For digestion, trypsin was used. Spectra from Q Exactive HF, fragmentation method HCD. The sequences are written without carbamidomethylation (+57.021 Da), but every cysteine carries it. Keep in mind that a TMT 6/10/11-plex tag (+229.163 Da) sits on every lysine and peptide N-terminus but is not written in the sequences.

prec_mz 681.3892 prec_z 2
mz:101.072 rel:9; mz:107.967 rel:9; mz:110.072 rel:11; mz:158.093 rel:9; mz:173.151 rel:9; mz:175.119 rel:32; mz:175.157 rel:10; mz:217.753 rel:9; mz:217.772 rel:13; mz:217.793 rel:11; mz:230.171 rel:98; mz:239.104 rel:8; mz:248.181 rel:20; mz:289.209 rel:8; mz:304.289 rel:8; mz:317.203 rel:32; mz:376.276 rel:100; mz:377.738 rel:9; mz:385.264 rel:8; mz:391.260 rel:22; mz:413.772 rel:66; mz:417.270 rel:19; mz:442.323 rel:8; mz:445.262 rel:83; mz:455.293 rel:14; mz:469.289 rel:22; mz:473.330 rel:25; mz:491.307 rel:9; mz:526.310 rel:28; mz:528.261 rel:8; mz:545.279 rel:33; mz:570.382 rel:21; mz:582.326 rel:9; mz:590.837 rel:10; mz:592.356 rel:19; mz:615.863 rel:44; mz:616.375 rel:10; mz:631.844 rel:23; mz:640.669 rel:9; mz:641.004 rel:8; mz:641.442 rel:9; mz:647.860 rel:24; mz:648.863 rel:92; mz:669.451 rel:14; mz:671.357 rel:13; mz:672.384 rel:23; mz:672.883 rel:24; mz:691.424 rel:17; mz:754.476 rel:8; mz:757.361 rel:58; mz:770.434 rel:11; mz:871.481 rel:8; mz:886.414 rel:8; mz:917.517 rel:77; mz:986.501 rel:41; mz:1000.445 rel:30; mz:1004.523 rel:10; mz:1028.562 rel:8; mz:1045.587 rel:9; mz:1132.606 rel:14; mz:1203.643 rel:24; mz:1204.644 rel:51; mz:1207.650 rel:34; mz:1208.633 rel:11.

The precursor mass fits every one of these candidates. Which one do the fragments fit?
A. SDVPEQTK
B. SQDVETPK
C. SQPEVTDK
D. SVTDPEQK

Select C (SQPEVTDK). b and y ion matches: 4 for A, 7 for B, 12 for C and 4 for D.

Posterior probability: 0.99
Peak identities: 376.28 is y1; 230.17 is intact tag; 445.26 is b2; 917.52 is y6; 986.50 is b7; 317.20 is b1; 672.88 is parent-NH3²⁺; 672.38 is parent-H2O²⁺; 592.36 is y3; 417.27 is a2; 691.42 is y4; 671.36 is b4; 770.43 is b5; 491.31 is y2; 1045.59 is y7; 101.07 is imm(Q); 1028.56 is y7-NH3; 289.21 is a1; 871.48 is b6